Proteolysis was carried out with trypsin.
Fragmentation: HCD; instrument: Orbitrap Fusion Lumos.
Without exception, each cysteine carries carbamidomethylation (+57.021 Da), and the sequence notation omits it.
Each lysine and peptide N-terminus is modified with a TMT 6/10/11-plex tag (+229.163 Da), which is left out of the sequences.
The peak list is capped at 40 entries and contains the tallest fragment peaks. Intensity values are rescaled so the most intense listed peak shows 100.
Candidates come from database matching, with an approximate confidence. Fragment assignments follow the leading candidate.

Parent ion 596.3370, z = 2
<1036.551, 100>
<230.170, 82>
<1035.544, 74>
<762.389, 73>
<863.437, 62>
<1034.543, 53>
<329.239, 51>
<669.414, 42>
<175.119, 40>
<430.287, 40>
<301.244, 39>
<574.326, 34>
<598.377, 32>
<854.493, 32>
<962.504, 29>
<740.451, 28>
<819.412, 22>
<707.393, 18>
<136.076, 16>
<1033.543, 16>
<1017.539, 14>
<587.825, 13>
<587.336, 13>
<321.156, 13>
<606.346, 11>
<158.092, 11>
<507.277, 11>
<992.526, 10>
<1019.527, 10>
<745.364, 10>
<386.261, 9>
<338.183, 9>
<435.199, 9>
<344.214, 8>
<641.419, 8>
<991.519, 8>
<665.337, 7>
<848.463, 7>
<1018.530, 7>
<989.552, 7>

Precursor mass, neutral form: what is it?
With 1.00728 as the proton mass, (m/z − 1.00728) × 2 = 1190.659 Da.

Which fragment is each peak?
mz,ion
175.119,y1
338.183,y2
665.337,y6
762.389,y7
863.437,y8
329.239,b1
430.287,b2
598.377,b4
669.414,b5
740.451,b6
854.493,b7
158.092,y1-NH3
321.156,y2-NH3
435.199,y3-NH3
745.364,y7-NH3
301.244,a1
641.419,a5
587.336,precursor-H2O++
587.825,precursor-NH3++
136.076,Y immonium
230.170,intact tag

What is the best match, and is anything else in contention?
VTPAAANYR
Posterior probability: 0.99
Next best: n/a

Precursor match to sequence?
m/z (calc) = 596.3378; error = -1.4 ppm.